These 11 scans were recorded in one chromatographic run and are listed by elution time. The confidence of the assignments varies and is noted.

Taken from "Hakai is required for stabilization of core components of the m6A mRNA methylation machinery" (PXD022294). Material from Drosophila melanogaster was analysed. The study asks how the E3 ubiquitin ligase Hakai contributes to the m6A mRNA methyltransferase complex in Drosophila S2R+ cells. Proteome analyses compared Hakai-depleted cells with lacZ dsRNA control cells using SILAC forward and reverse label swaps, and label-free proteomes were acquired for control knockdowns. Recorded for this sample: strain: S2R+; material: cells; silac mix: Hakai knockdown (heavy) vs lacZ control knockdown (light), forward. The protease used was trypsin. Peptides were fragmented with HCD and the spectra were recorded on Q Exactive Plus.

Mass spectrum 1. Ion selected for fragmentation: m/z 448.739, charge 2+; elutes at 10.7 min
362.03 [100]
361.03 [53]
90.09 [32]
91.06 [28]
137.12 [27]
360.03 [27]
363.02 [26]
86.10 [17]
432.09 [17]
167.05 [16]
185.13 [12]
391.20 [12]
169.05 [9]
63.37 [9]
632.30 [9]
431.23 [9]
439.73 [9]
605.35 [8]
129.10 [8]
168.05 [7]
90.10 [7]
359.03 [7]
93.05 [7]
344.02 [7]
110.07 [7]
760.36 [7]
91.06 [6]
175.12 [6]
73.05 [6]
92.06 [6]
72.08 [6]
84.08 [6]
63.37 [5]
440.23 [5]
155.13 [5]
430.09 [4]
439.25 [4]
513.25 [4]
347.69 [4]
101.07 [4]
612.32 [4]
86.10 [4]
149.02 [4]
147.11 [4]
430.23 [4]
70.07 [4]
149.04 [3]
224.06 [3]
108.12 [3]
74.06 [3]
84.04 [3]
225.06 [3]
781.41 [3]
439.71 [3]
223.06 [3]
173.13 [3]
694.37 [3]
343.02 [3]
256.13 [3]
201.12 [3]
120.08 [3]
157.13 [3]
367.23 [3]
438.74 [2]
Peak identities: none
ID: unidentified

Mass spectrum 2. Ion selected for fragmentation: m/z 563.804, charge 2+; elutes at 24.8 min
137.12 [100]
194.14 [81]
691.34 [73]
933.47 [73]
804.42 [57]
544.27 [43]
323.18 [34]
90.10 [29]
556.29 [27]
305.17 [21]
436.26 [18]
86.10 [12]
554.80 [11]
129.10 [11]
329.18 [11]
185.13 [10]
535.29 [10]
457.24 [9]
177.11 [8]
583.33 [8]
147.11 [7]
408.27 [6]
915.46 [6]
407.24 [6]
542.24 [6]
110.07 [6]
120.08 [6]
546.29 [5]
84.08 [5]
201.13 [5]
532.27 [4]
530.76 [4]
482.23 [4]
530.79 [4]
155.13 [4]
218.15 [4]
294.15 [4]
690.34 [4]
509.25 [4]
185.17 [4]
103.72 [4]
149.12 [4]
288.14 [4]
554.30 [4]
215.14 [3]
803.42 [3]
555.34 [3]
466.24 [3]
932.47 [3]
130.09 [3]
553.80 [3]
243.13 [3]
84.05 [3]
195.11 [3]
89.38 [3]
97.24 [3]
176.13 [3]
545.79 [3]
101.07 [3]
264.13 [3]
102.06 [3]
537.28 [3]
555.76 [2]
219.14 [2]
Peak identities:
mz,ion
185.13,y1
329.18,y3
457.24,y4
544.27,y5
691.34,y6
804.42,y7
933.47,y8
535.29,y9^2
194.14,b2
323.18,b3
436.26,b4
583.33,b5
915.46,y8-H2O
176.13,b2-H2O
177.11,b2-NH3
305.17,b3-H2O
408.27,a4
555.34,a5
554.80,precursor-H2O^2
215.14,int EL-CO
243.13,int EL
84.05,imm. E-H2O
86.10,imm. L/I
101.07,imm. Q
102.06,imm. E
120.08,imm. F
ID: GK[Label:13C(6)15N(2)]ELFSQGSR[Label:13C(6)15N(4)]
Probability correct: 0.99
Bonds covered: 8 of 9

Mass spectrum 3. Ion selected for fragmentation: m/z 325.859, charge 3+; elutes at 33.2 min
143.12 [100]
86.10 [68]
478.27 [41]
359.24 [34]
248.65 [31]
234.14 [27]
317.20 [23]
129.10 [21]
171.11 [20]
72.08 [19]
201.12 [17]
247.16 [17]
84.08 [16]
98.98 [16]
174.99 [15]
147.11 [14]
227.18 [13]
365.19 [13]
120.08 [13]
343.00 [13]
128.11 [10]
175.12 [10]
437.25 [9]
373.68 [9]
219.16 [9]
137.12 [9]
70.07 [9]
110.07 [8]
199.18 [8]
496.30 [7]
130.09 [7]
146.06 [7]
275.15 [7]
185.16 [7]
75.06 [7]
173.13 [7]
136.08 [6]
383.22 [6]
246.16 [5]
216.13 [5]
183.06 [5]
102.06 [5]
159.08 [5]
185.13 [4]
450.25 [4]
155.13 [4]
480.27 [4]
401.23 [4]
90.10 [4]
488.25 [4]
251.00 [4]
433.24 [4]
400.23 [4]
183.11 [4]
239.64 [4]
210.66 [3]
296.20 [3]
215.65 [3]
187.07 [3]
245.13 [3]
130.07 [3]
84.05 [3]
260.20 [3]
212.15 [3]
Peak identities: none
ID: unknown

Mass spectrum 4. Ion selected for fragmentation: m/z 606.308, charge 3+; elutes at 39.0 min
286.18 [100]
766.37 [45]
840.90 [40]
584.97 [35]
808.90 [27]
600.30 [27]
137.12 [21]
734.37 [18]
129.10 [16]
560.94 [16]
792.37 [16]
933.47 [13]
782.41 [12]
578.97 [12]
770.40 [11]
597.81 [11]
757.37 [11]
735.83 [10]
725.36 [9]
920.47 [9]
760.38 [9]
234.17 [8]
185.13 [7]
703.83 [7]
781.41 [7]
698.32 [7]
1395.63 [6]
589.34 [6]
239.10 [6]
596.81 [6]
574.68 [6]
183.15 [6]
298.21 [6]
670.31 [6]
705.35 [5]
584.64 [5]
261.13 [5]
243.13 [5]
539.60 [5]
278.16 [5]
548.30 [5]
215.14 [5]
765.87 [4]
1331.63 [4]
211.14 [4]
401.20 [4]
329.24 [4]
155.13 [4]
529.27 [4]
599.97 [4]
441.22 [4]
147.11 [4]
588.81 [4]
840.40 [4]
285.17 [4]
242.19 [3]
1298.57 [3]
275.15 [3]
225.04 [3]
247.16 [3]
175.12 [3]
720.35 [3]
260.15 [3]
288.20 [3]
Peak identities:
mz,ion
185.13,y1
286.18,y2
401.20,y3
670.31,y11^2
735.83,y12^2
792.37,y13^2
840.90,y14^2
560.94,y14^3
234.17,b2
766.37,b13^2
703.83,y12-CH4SO^2
760.38,y13-CH4SO^2
808.90,y14-CH4SO^2
329.24,b3-H2O
757.37,b13-H2O^2
584.97,precursor-CH4SO^3
600.30,precursor-H2O^3
183.15,int PL-CO
211.14,int PL
ID: K[Label:13C(6)15N(2)]PLMEM[Oxidation]NGIR[Label:13C(6)15N(4)]PDDTR[Label:13C(6)15N(4)]
Probability correct: 0.95
Bonds covered: 7 of 14

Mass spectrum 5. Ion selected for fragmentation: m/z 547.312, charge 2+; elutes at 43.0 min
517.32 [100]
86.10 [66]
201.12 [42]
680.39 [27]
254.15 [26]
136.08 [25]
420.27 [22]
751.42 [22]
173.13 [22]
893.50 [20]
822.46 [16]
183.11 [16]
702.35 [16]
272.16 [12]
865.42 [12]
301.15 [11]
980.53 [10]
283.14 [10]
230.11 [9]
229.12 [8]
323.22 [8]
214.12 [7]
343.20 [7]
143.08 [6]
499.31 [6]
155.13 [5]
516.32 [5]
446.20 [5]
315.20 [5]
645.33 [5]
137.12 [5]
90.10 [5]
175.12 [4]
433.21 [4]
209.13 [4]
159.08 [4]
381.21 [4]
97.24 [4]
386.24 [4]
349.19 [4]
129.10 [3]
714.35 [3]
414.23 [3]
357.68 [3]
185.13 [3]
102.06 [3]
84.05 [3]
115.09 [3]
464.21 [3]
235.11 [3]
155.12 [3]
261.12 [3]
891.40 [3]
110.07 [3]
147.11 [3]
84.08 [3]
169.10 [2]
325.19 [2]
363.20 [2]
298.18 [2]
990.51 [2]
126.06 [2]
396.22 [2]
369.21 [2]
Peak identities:
mz,ion
155.13,y1
323.22,y3
420.27,y4
517.32,y5
680.39,y6
751.42,y7
822.46,y8
893.50,y9
980.53,y10
201.12,b2
272.16,b3
343.20,b4
414.23,b5
137.12,y1-H2O
183.11,b2-H2O
254.15,b3-H2O
325.19,b4-H2O
396.22,b5-H2O
173.13,a2
315.20,a4
386.24,a5
115.09,int AA-CO
143.08,int AA
159.08,int SA
169.10,int PA
214.12,int AAA
230.11,int SAA
235.11,int AY
261.12,int YP
301.15,int SAAA
363.20,int PPPA
86.10,imm. L/I
136.08,imm. Y
ID: LSAAAYPPPAK[Label:13C(6)15N(2)]
Probability correct: 0.99
Bonds covered: 9 of 10

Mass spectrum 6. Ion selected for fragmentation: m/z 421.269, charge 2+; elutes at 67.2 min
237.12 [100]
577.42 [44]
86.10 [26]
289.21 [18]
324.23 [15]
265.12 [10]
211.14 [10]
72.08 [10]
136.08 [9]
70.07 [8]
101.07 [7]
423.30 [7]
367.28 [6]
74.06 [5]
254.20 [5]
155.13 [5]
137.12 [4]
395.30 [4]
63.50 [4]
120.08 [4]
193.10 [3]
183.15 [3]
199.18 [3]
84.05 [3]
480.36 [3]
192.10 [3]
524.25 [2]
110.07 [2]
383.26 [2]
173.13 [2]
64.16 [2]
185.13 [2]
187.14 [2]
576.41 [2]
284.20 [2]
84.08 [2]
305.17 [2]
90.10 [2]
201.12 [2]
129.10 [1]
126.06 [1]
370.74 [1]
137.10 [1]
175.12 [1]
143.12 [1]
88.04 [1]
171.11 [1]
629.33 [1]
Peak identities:
mz,ion
155.13,y1
254.20,y2
367.28,y3
480.36,y4
577.42,y5
289.21,y5^2
370.74,y6^2
265.12,b2
137.12,y1-H2O
74.06,a1
237.12,a2
183.15,int PL-CO
211.14,int PL
324.23,int PLL
423.30,int PLLV
70.07,imm. P
72.08,imm. V
86.10,imm. L/I
136.08,imm. Y
ID: TYPLLVK[Label:13C(6)15N(2)]
Probability correct: 0.99
Bonds covered: 6 of 6

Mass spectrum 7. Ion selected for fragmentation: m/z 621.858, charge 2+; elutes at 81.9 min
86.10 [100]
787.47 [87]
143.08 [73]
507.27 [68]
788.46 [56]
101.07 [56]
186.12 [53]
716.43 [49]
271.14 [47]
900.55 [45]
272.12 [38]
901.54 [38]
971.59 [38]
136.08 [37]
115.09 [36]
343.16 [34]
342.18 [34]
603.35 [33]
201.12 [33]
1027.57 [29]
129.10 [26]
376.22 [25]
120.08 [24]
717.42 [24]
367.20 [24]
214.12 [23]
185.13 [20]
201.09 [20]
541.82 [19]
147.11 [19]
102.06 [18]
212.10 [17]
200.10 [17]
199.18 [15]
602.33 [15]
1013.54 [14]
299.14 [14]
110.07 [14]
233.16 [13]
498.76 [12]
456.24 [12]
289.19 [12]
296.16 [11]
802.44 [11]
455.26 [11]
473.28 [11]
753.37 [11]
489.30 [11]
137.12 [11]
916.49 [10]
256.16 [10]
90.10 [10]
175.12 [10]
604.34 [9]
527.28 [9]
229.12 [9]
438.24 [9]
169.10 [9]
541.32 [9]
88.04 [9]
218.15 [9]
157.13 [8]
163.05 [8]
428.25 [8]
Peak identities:
mz,ion
147.11,y1
218.15,y2
289.19,y3
376.22,y4
489.30,y5
603.35,y6
716.43,y7
787.47,y8
900.55,y9
971.59,y10
143.08,b2
272.12,b3
343.16,b4
456.24,b5
527.28,b6
129.10,y1-H2O
201.12,y2-NH3
541.82,y11-H2O^2
438.24,b5-H2O
115.09,a2
428.25,a5
157.13,int AL-CO
185.13,int AL
201.09,int AQ[Deamidated]
256.16,int ALA
86.10,imm. L/I
ID: AAQ[Deamidated]ALAINISAAK
Probability correct: 0.99
Bonds covered: 11 of 12

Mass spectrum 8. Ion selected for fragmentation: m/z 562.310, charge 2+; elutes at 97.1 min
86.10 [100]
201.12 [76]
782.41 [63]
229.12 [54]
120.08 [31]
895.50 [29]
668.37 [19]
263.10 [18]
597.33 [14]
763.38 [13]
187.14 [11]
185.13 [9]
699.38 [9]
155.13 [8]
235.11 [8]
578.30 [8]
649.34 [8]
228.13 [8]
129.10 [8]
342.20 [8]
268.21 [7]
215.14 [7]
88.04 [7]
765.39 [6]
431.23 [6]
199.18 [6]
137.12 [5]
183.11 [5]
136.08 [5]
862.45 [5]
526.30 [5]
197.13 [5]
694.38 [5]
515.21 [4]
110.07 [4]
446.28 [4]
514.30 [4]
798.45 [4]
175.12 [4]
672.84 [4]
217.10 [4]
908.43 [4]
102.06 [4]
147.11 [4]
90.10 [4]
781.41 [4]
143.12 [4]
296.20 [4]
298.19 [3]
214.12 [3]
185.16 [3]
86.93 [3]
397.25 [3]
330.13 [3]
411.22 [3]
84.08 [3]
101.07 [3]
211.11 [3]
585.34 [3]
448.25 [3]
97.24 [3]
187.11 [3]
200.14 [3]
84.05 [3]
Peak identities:
mz,ion
155.13,y1
268.21,y2
397.25,y3
526.30,y4
597.33,y5
668.37,y6
782.41,y7
895.50,y8
448.25,y8^2
229.12,b2
342.20,b3
137.12,y1-H2O
765.39,y7-NH3
211.11,b2-H2O
88.04,a1
201.12,a2
200.14,int IN-CO
228.13,int IN
330.13,int AEE
84.05,imm. E-H2O
86.10,imm. L/I
102.06,imm. E
ID: DLINAAEELK[Label:13C(6)15N(2)]
Probability correct: 0.99
Bonds covered: 8 of 9

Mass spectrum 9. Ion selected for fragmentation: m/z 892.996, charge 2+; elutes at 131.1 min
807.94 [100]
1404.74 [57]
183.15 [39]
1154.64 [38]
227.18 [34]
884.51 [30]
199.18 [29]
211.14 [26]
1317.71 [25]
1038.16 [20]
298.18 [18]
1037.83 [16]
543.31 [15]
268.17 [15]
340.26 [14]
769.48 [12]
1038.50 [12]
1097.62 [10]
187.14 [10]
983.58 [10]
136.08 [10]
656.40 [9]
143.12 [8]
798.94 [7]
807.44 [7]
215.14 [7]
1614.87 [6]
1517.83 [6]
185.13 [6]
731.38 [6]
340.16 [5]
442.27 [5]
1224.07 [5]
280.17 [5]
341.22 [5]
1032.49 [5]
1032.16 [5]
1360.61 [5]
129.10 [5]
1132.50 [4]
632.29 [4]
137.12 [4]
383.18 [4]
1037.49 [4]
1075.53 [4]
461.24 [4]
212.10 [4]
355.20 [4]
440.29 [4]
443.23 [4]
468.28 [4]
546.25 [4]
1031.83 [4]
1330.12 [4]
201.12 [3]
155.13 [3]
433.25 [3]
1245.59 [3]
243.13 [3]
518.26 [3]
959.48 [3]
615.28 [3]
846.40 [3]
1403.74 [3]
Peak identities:
mz,ion
185.13,y1
341.22,y3
442.27,y4
543.31,y5
656.40,y6
769.48,y7
884.51,y8
983.58,y9
1097.62,y10
1154.64,y11
1317.71,y12
1404.74,y13
1517.83,y14
1614.87,y15
807.94,y15^2
268.17,b3
468.28,b5
798.94,y15-H2O^2
143.12,a2
440.29,a5
183.15,int IP-CO
187.14,int LT-CO
199.18,int LL-CO
201.12,int IS
211.14,int IP
215.14,int LT
227.18,int LL
280.17,int PIS-H2O
298.18,int PIS
461.24,int PISY
518.26,int PISYG
136.08,imm. Y
ID: GIPISYGNVDLLTTGVR[Label:13C(6)15N(4)]
Probability correct: 0.99
Bonds covered: 14 of 16

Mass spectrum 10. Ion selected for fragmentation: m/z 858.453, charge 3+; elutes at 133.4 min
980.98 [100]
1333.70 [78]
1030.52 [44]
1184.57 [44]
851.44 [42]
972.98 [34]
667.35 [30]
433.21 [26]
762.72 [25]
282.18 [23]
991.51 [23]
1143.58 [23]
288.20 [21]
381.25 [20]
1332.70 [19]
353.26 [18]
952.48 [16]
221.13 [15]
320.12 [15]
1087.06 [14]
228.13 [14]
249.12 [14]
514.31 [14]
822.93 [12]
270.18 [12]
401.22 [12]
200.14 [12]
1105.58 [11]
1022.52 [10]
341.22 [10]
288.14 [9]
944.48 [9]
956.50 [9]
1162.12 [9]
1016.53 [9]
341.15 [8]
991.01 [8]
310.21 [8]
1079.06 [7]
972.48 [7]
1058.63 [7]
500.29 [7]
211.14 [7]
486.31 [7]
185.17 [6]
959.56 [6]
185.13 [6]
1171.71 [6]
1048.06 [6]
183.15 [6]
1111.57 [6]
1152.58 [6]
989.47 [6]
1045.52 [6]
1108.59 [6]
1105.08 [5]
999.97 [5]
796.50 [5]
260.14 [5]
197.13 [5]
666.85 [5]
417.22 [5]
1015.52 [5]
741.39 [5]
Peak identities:
mz,ion
822.93,y16^2
851.44,y17^2
952.48,y18^2
980.98,y19^2
1030.52,y20^2
1087.06,y21^2
1152.58,y22^2
270.18,b3
401.22,b4
514.31,b5
972.48,y19-NH3^2
1143.58,y22-H2O^2
486.31,a5
288.14,int GVM
ID: LGVMLVGW[Oxidation]GGNNGSTLTAALEANRR
Probability correct: 0.40

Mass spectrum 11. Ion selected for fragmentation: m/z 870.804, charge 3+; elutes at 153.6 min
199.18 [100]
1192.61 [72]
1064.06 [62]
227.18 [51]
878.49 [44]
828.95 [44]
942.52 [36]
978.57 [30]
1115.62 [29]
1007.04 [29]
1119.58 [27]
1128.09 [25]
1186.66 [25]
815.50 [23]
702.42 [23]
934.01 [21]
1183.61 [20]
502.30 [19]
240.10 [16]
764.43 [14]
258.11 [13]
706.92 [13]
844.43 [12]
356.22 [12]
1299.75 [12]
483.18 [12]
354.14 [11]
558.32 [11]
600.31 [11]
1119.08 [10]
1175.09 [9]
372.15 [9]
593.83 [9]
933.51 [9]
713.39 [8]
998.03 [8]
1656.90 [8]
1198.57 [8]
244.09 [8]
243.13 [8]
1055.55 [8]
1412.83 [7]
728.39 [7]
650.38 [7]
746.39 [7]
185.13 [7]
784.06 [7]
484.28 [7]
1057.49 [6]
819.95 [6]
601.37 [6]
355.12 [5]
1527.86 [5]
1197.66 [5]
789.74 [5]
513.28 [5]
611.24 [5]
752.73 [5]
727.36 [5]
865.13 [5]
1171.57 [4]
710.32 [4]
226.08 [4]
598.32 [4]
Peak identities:
mz,ion
185.13,y1
502.30,y4
601.37,y5
702.42,y6
815.50,y7
978.57,y8
1115.62,y9
558.32,y9^2
1186.66,y10
593.83,y10^2
1299.75,y11
650.38,y11^2
1412.83,y12
706.92,y12^2
1527.86,y13
764.43,y13^2
1656.90,y14
828.95,y14^2
878.49,y15^2
942.52,y16^2
1007.04,y17^2
1064.06,y18^2
1128.09,y19^2
1192.61,y20^2
227.18,b2
356.22,b3
484.28,b4
598.32,b5
727.36,b6
1198.57,b10
819.95,y14-H2O^2
933.51,y16-H2O^2
934.01,y16-NH3^2
998.03,y17-H2O^2
1055.55,y18-NH3^2
1119.08,y19-H2O^2
1119.58,y19-NH3^2
1183.61,y20-H2O^2
199.18,a2
865.13,precursor-NH3^3
226.08,int NE-H2O
240.10,int EQ-H2O
243.13,int IE
244.09,int NE
258.11,int EQ
354.14,int EQN-H2O
372.15,int EQN
ID: LIEQNEQVEDLLAHYITVGLFR[Label:13C(6)15N(4)]
Probability correct: 0.99
Bonds covered: 18 of 21